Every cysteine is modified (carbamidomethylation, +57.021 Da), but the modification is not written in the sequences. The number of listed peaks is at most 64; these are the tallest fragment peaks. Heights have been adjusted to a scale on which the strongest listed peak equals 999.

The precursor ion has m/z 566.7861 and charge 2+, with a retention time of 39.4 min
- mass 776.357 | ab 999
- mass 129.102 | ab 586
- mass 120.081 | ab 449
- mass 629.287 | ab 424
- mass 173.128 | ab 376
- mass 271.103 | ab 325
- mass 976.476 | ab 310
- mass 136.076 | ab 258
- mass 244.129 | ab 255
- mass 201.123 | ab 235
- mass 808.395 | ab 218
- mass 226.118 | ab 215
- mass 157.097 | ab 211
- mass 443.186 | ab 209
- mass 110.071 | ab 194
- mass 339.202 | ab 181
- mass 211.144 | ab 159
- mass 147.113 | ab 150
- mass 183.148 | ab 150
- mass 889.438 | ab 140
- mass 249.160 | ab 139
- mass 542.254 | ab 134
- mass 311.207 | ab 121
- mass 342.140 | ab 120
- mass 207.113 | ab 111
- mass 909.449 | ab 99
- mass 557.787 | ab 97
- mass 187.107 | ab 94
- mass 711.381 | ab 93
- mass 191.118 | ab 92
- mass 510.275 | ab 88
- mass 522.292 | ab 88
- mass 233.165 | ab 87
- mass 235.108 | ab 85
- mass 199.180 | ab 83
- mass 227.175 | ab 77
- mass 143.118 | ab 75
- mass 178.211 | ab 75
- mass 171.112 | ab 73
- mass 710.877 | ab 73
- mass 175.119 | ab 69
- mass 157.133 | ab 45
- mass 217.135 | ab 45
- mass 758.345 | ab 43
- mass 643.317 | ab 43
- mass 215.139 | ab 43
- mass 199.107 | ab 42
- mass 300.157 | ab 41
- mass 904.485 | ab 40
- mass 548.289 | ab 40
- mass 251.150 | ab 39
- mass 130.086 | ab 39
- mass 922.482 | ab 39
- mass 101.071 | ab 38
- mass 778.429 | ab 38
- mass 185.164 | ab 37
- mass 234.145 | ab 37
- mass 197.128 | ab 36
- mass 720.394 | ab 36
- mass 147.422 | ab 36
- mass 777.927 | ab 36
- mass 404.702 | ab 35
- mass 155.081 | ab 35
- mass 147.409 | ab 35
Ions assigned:
- 110.071: imm. H
- 120.081: imm. F
- 129.102: a2
- 157.097: b2
- 173.128: internal SI-CO
- 187.107: internal VS
- 201.123: internal SI
- 207.113: internal FS-CO
- 226.118: b3-H2O
- 235.108: internal FS
- 244.129: b3
- 271.103: y2
- 339.202: b4-H2O
- 342.140: y3
- 443.186: y4
- 542.254: y5
- 629.287: y6
- 758.345: y7-H2O
- 776.357: y7
- 889.438: y8
- 976.476: y9
Candidate: GVSIFSVTAHD (secure)
Calculated mass: 1131.5560 Da
Precursor error: +1.4 ppm
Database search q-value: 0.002
Cleavage: one end was not made by the enzyme
Stretches of unproven order: G1-V2, H10-D11

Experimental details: Experimental condition: run type: standard; material: synthetic tryptic peptide pool. Fragmentation was carried out by HCD, with Orbitrap Fusion ETD as the instrument. Sample: chemically synthesised peptides.